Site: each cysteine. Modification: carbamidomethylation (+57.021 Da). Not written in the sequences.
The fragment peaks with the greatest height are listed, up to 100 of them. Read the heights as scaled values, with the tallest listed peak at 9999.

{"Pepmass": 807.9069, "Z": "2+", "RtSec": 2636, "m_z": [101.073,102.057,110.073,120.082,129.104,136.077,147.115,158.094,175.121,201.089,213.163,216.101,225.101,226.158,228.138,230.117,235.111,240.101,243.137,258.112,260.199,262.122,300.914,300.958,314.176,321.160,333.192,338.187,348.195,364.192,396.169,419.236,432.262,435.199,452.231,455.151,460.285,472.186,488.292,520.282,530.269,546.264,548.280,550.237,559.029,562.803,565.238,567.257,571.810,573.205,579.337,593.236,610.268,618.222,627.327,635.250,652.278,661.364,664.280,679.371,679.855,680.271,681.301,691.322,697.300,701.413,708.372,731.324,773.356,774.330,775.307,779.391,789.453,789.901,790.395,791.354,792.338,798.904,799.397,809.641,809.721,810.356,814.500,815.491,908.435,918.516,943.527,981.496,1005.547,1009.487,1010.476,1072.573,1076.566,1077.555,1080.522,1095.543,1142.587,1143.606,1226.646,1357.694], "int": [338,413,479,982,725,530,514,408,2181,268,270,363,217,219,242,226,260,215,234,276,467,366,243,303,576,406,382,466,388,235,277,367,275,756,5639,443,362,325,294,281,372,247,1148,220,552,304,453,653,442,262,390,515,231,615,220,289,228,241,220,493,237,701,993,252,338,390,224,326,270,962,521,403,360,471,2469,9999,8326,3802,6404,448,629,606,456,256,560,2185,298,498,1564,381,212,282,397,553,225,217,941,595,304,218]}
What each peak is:
799.40,parent-NH3++
798.90,parent-H2O++
918.52,y8
175.12,y1
1005.55,y9
120.08,F immonium
680.27,b6-NH3
593.24,b5-NH3
110.07,H immonium
571.81,y10++
102.06,E immonium
158.09,y1-NH3
579.34,y5
348.20,int(FVT)
333.19,y3
101.07,a1
697.30,b6
562.80,y10-H2O++
258.11,b2
432.26,y4
610.27,b5
230.12,a2
708.37,y6
627.33,y11-NH3++
1357.69,y12
240.10,b2-H2O
Ranked matches:
#1 QESQHSPIEFVTGR	very strong
Elemental formula: C69H107N21O24; Bonds covered: 9 of 13; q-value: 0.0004; From protein: GTP pyrophosphokinase family protein (RAK27_07550, A0AAW9K8B3); Protein positions: 32-45; Measured neutral mass: 1613.799 Da

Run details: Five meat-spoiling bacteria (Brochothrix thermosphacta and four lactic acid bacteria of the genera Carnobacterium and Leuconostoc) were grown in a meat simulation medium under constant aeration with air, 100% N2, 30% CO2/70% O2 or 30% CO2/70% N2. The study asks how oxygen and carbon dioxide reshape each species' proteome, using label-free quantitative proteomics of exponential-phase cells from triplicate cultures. Sample details: material: bacterial cells; medium: meat simulation medium; time: exponential growth phase. Enzymatic digestion was performed using trypsin. The mass spectrometer used was Q Exactive HF-X, with HCD as the fragmentation method.